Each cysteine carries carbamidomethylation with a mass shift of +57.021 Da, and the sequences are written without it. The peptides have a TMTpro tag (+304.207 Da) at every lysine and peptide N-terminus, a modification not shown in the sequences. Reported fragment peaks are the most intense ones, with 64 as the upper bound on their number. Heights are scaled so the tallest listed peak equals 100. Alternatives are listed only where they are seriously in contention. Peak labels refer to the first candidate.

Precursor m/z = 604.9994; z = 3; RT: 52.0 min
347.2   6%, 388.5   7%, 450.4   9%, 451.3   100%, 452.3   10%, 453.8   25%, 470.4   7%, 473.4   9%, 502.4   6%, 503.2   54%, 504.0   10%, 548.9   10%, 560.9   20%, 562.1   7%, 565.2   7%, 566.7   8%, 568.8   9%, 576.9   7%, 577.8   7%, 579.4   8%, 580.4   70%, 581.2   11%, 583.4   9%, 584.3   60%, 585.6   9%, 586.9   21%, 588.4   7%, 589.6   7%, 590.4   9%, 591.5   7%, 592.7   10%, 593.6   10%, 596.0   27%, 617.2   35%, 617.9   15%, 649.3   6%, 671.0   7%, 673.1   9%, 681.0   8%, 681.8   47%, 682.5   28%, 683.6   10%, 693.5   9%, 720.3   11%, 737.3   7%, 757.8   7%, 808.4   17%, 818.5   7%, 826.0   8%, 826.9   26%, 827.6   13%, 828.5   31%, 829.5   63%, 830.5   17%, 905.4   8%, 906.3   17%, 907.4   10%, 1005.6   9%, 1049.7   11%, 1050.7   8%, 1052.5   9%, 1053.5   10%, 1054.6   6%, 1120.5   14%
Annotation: 451.3: y1 | 580.4: y2 | 693.5: y3 | 347.2: y3++ | 808.4: y4 | 649.3: b3 | 720.3: b4 | 906.3: b6 | 453.8: b6++ | 1005.6: b7 | 503.2: b7++ | 1120.5: b8 | 560.9: b8++ | 617.2: b9++ | 681.8: b10++ | 452.3: y1 isotope | 581.2: y2 isotope
Peptide call: TNEAGEVDLEK - 0.99
Calculated monoisotopic mass: 1811.9762 Da; Matched intensity: 43%; Bonds covered: 7 of 10; Neutral mass: 1811.976 Da; Residues whose order the peaks leave open: T1-E3, G5-E6

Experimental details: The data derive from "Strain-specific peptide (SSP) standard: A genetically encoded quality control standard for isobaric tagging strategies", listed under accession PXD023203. Species of origin: Mus musculus. Sample details: material: liver; mixed channels: liver from 8 mouse strains (129S1/SvImJ, A/J, C57BL/6J, CAST/EiJ, NOD/ShiLtJ, NZO/HlLtJ, PWK/PhJ, WSB/EiJ). For digestion, trypsin was used. Spectra were recorded on Orbitrap Eclipse using CID fragmentation. MS2 resolution: low (0.5 m/z tolerance).